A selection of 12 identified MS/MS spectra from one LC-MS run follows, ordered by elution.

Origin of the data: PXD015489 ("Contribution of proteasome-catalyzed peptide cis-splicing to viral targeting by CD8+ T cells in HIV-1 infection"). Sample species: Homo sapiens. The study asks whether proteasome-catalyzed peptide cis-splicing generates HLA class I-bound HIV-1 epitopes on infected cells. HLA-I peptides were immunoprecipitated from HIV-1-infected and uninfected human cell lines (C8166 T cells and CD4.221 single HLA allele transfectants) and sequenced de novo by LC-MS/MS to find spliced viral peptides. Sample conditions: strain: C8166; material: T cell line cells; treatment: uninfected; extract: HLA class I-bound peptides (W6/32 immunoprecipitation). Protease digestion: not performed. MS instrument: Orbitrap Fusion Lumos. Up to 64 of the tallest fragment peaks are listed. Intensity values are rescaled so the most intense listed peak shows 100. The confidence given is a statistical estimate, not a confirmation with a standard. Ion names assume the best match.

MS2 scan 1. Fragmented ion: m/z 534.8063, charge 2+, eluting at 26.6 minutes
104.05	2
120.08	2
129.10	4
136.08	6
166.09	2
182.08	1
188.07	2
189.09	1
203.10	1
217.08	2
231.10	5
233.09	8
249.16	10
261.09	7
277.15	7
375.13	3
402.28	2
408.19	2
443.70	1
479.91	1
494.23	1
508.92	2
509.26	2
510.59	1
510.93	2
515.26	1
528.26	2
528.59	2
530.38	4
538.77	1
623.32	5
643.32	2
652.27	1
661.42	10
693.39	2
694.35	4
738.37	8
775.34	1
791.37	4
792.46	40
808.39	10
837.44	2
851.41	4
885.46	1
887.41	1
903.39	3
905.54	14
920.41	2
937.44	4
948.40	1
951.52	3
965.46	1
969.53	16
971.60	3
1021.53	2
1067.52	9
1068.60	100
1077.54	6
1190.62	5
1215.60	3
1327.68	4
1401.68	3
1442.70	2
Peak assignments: 402.28 (y3), 530.38 (y4), 661.42 (y5), 792.46 (y6), 905.54 (y7), 277.15 (b2), 408.19 (b3), 951.52 (b7), 249.16 (a2), 1068.60 (precursor), 104.05 (immonium M), 136.08 (immonium Y)
Best candidate: YLMMKKRV
Estimated confidence: near certain, 99%
Calculated monoisotopic mass: 1067.5984 Da | From protein: Dual specificity protein phosphatase 4 (DUSP4, Q13115) | Precursor neutral mass: 1067.598 Da

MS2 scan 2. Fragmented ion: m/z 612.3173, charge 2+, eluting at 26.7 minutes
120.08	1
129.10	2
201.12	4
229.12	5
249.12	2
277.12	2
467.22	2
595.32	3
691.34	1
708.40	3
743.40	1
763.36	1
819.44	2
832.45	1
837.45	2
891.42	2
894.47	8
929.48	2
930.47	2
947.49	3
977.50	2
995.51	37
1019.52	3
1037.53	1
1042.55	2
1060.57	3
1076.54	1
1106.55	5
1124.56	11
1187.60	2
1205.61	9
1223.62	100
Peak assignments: 467.22 (y3), 595.32 (y4), 708.40 (y5), 837.45 (y6), 894.47 (y7), 995.51 (y8), 1124.56 (y9), 229.12 (b2), 1042.55 (b9), 819.44 (y6-H2O), 977.50 (y8-H2O), 1106.55 (y9-H2O), 201.12 (a2), 1223.62 (precursor)
Best candidate: VETGEIKREY
Estimated confidence: near certain, 99%
Calculated monoisotopic mass: 1222.6194 Da | From protein: Target of rapamycin complex subunit LST8 (MLST8, Q9BVC4) | Precursor neutral mass: 1222.620 Da
Likely co-fragmented peptide: FEQKTEQKW/2 at m/z 612.31, with 277.12 (b2), 691.34 (y5), 763.36 (b6), 891.42 (b7), 947.49 (y7), 1019.52 (b8), 1076.54 (y8)

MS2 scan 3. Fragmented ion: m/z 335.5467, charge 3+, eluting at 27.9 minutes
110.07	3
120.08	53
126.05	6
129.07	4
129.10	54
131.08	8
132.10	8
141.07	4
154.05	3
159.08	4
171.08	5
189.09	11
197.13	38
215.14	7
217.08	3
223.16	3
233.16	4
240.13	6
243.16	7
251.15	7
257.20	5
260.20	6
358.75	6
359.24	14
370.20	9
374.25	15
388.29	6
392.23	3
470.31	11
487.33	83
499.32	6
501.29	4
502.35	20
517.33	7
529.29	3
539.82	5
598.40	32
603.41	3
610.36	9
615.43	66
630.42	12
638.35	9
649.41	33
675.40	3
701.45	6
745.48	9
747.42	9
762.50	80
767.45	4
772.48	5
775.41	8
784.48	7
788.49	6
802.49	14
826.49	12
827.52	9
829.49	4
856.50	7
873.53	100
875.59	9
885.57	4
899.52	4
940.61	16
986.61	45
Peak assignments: 132.10 (y1), 359.24 (y3), 487.33 (y4), 615.43 (y5), 762.50 (y6), 875.59 (y7), 802.49 (b6), 873.53 (b7), 470.31 (y4-NH3), 598.40 (y5-NH3), 745.48 (y6-NH3), 784.48 (b6-H2O), 856.50 (b7-NH3), 215.14 (a2), 257.20 (internal-KK), 120.08 (immonium F)
Best candidate: ELFKKRAL
Estimated confidence: near certain, 99%
Calculated monoisotopic mass: 1003.6179 Da | From protein: Transcription initiation factor IIE subunit beta (GTF2E2, P29084) | Precursor neutral mass: 1003.618 Da

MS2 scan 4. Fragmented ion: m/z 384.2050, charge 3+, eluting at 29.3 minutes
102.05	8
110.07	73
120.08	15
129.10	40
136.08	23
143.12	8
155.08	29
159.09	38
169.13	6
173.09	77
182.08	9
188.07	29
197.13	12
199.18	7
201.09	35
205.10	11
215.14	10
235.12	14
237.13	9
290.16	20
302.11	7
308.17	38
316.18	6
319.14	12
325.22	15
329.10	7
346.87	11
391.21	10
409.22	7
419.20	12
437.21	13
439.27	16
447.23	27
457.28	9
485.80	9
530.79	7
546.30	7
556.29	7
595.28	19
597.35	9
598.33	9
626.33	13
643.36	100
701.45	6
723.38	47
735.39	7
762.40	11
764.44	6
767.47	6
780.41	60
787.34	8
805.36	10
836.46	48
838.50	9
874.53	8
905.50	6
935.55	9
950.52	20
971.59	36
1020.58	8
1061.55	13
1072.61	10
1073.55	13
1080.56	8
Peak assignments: 205.10 (y1), 319.14 (y2), 447.23 (y3), 546.30 (y4), 643.36 (y5), 780.41 (y6), 950.52 (y8), 201.09 (b2), 302.11 (y2-NH3), 626.33 (y5-NH3), 1061.55 (y9-H2O), 173.09 (a2), 169.13 (internal-PV-CO), 197.13 (internal-PV), 235.12 (internal-HP), 237.13 (internal-VH), 308.17 (internal-AVH), 325.22 (internal-PVK), 437.21 (internal-EAVH), 439.27 (internal-PVKN), 102.05 (immonium E), 110.07 (immonium H), 159.09 (immonium W)
Best candidate: AEAVHPVKNW
Estimated confidence: near certain, 99%
Calculated monoisotopic mass: 1149.5931 Da | From protein: Malonyl-CoA decarboxylase, mitochondrial (MLYCD, O95822) | Precursor neutral mass: 1149.593 Da

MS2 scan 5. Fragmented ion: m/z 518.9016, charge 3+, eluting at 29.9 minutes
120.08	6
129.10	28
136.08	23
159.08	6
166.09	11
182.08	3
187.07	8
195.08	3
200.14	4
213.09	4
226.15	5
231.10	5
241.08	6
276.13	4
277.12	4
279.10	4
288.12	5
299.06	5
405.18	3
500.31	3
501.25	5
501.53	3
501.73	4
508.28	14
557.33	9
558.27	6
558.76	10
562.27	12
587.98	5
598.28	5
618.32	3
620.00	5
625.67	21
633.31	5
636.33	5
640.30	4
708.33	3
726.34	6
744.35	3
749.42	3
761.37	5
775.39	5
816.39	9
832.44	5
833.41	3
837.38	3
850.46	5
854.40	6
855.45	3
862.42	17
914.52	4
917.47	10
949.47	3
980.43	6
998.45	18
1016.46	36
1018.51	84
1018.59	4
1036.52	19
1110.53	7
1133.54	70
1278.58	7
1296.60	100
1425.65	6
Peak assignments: 562.27 (y4), 633.31 (y5), 761.37 (y6), 917.47 (y7), 1018.51 (y8), 1133.54 (y9), 1296.60 (y10), 1425.65 (y11), 501.25 (y8-NH3^2), 558.27 (y9-H2O^2), 558.76 (y9-NH3^2), 640.30 (y10-NH3^2), 241.08 (b2-H2O), 231.10 (a2), 159.08 (internal-AS), 279.10 (internal-YD), 136.08 (immonium Y)
Best candidate: EEYDTRQASNRW
Estimated confidence: near certain, 99%
Calculated monoisotopic mass: 1553.6859 Da | From protein: DnaJ homolog subfamily C member 21 (DNAJC21, Q5F1R6) | Precursor neutral mass: 1553.683 Da

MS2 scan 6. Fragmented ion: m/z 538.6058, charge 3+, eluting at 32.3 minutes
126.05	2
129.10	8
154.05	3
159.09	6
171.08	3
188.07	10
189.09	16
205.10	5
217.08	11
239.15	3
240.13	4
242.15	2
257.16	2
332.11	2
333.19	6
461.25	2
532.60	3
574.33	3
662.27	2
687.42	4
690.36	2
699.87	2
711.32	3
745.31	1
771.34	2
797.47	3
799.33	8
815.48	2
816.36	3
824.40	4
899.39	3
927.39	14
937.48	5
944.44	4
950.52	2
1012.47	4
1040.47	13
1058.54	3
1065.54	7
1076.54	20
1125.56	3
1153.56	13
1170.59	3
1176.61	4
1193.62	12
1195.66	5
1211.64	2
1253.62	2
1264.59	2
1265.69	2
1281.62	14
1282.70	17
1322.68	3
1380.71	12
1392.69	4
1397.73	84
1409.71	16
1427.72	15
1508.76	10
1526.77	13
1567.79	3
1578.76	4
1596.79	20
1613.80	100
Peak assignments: 205.10 (y1), 333.19 (y2), 461.25 (y3), 574.33 (y4), 687.42 (y5), 815.48 (y6), 1195.66 (y9), 1282.70 (y10), 1397.73 (y11), 1526.77 (y12), 217.08 (b2), 332.11 (b3), 662.27 (b6), 799.33 (b7), 927.39 (b8), 1040.47 (b9), 1153.56 (b10), 1281.62 (b11), 1409.71 (b12), 1380.71 (y11-NH3), 690.36 (y11-H2O^2), 1508.76 (y12-H2O), 1264.59 (b11-NH3), 1392.69 (b12-NH3), 189.09 (a2), 771.34 (a7), 899.39 (a8), 1125.56 (a10), 1253.62 (a11), 532.60 (precursor-H2O^3), 1613.80 (precursor), 242.15 (internal-QL), 257.16 (internal-QK), 159.09 (immonium W)
Best candidate: SEDSSRHQLLQKW
Estimated confidence: near certain, 99%
Calculated monoisotopic mass: 1612.7958 Da | From protein: Protein Mis18-alpha (MIS18A, Q9NYP9) | Precursor neutral mass: 1612.796 Da

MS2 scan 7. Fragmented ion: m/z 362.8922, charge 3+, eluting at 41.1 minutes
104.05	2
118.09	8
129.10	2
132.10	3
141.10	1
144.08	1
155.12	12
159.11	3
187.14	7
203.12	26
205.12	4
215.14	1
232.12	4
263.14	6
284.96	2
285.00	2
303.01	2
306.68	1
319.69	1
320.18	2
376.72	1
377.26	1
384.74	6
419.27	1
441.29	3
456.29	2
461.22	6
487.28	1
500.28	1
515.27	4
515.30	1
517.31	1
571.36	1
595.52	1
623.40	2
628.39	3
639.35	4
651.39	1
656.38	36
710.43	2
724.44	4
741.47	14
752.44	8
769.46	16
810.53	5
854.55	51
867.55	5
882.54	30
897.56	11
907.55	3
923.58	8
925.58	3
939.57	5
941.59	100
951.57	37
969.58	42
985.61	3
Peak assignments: 118.09 (y1), 205.12 (y2), 985.61 (y8), 215.14 (b2), 500.28 (b4), 656.38 (b5), 769.46 (b6), 882.54 (b7), 969.58 (b8), 639.35 (b5-NH3), 319.69 (b5-H2O^2), 320.18 (b5-NH3^2), 752.44 (b6-NH3), 376.72 (b6-NH3^2), 951.57 (b8-H2O), 187.14 (a2), 628.39 (a5), 741.47 (a6), 854.55 (a7), 941.59 (a8)
Best candidate: TLRERLLSV
Estimated confidence: near certain, 99%
Calculated monoisotopic mass: 1085.6557 Da | From protein: Dysbindin (DTNBP1, Q96EV8) | Precursor neutral mass: 1085.655 Da

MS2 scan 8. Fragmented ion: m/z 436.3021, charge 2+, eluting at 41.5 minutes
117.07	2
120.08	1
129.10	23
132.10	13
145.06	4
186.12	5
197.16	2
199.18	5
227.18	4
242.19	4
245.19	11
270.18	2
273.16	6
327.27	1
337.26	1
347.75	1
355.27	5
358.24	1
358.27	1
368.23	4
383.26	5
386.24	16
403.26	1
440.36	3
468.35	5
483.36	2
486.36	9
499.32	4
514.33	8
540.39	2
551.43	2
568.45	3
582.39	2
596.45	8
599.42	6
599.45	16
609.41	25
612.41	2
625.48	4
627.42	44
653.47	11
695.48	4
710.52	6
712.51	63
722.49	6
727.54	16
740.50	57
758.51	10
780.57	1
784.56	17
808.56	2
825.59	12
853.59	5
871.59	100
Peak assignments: 132.10 (y1), 245.19 (y2), 358.27 (y3), 486.36 (y4), 599.45 (y5), 727.54 (y6), 784.56 (y7), 145.06 (b2), 273.16 (b3), 386.24 (b4), 514.33 (b5), 627.42 (b6), 740.50 (b7), 227.18 (y2-H2O), 468.35 (y4-H2O), 710.52 (y6-NH3), 368.23 (b4-H2O), 609.41 (b6-H2O), 722.49 (b7-H2O), 117.07 (a2), 358.24 (a4), 599.42 (a6), 712.51 (a7), 871.59 (precursor), 186.12 (internal-GK), 242.19 (internal-KI), 355.27 (internal-IKL), 483.36 (internal-KIKL)
Best candidate: SGKIKLLL
Estimated confidence: near certain, 99%
Calculated monoisotopic mass: 870.5902 Da | From protein: Zinc finger protein AEBP2 (AEBP2, Q6ZN18) | Precursor neutral mass: 870.590 Da

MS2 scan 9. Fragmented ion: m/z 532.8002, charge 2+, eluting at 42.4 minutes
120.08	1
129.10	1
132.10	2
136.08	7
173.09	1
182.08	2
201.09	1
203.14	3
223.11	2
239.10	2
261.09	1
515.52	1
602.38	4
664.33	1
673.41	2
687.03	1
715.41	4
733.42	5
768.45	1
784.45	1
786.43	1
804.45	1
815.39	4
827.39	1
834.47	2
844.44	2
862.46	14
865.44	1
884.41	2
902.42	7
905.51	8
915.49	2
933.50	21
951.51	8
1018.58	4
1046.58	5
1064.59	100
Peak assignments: 132.10 (y1), 203.14 (y2), 602.38 (b5), 733.42 (b6), 862.46 (b7), 933.50 (b8), 715.41 (b6-H2O), 844.44 (b7-H2O), 915.49 (b8-H2O), 834.47 (a7), 905.51 (a8), 1064.59 (precursor), 120.08 (immonium F)
Best candidate: FGRLKMEAL
Estimated confidence: near certain, 99%
Calculated monoisotopic mass: 1063.5848 Da | From protein: Cell cycle checkpoint protein RAD17 (RAD17, O75943) | Precursor neutral mass: 1063.586 Da
Likely co-fragmented peptide: YSDKYGLGY/2 at m/z 533.25, with 182.08 (y1), 239.10 (y2), 815.39 (y7), 827.39 (b7), 884.41 (b8), 902.42 (y8)

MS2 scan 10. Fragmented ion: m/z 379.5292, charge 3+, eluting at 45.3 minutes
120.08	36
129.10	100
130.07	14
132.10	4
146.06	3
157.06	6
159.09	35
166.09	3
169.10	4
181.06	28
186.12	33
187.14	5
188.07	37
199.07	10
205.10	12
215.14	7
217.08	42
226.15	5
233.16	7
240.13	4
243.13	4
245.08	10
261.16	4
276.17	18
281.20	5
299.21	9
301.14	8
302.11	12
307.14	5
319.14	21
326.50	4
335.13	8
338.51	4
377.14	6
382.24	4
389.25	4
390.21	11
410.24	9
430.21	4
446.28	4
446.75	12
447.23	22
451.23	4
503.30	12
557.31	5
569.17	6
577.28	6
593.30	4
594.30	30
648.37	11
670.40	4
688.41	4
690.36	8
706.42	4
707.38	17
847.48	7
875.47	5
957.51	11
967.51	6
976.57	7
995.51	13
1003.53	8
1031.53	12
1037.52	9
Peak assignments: 205.10 (y1), 319.14 (y2), 447.23 (y3), 594.30 (y4), 707.38 (y5), 446.75 (y7^2), 245.08 (b2), 302.11 (y2-NH3), 430.21 (y3-NH3), 577.28 (y4-NH3), 875.47 (y7-NH3), 1003.53 (y8-H2O), 217.08 (a2), 299.21 (internal-GKI), 389.25 (internal-KIF), 390.21 (internal-FKN), 446.28 (internal-GKIF), 503.30 (internal-IFKN), 120.08 (immonium F), 159.09 (immonium W)
Best candidate: DEGKIFKNW
Estimated confidence: near certain, 99%
Calculated monoisotopic mass: 1135.5662 Da | From protein: M-phase phosphoprotein 9 (MPHOSPH9, Q99550) | Precursor neutral mass: 1135.566 Da

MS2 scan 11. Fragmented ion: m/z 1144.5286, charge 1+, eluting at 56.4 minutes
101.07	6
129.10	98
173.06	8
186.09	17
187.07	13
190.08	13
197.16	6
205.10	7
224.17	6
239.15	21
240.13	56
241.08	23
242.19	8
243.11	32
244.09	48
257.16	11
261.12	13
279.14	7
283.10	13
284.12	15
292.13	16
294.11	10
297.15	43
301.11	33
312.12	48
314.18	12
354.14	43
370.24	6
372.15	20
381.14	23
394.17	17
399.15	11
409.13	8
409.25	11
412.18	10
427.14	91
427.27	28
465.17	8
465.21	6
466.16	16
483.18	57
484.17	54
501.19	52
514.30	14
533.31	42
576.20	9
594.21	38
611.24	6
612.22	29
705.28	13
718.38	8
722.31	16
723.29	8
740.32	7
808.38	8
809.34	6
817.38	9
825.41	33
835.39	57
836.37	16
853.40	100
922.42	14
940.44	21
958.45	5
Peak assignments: 205.10 (y1), 292.13 (y2), 533.31 (y4), 718.38 (y6), 241.08 (b2), 312.12 (b3), 427.14 (b4), 484.17 (b5), 612.22 (b6), 740.32 (b7), 853.40 (b8), 940.44 (b9), 466.16 (b5-H2O), 594.21 (b6-H2O), 722.31 (b7-H2O), 723.29 (b7-NH3), 835.39 (b8-H2O), 836.37 (b8-NH3), 922.42 (b9-H2O), 284.12 (a3), 399.15 (a4), 825.41 (a8), 173.06 (internal-DG), 186.09 (internal-GQ), 187.07 (internal-AD), 242.19 (internal-KI), 244.09 (internal-ADG), 257.16 (internal-QK), 301.11 (internal-DGQ), 314.18 (internal-GQK), 370.24 (internal-QKI), 372.15 (internal-ADGQ), 427.27 (internal-GQKI), 101.07 (immonium Q)
Best candidate: (-17.03)-QEADGQKISW
Estimated confidence: near certain, 99%
Calculated monoisotopic mass: 1143.5197 Da | Precursor neutral mass: 1143.521 Da

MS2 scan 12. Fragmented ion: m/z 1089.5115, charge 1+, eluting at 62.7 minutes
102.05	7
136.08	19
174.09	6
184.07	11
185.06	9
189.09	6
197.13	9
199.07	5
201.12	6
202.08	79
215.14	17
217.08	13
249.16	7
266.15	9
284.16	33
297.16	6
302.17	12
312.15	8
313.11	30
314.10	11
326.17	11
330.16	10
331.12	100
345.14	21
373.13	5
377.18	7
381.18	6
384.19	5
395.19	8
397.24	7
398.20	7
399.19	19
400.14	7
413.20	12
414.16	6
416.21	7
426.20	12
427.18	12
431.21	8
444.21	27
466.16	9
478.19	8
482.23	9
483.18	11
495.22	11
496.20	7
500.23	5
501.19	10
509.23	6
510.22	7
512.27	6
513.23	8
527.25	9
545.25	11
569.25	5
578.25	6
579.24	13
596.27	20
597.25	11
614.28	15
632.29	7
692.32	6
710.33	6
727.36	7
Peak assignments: 345.14 (y2), 202.08 (b2), 331.12 (b3), 444.21 (b4), 545.25 (b5), 632.29 (b6), 426.20 (b4-H2O), 427.18 (b4-NH3), 527.25 (b5-H2O), 614.28 (b6-H2O), 727.36 (b7-H2O), 174.09 (a2), 416.21 (a4), 189.09 (internal-TS), 197.13 (internal-IT-H2O), 199.07 (internal-SE-H2O), 201.12 (internal-SL), 215.14 (internal-IT), 217.08 (internal-SE), 284.16 (internal-ITS-H2O), 302.17 (internal-ITS), 312.15 (internal-SEI-H2O), 330.16 (internal-SEI), 431.21 (internal-SEIT), 102.05 (immonium E), 136.08 (immonium Y)
Best candidate: NSEITSLYY
Estimated confidence: near certain, 99%
Calculated monoisotopic mass: 1088.5026 Da | From protein: Teneurin-2 (TENM2, Q9NT68) | Precursor neutral mass: 1088.504 Da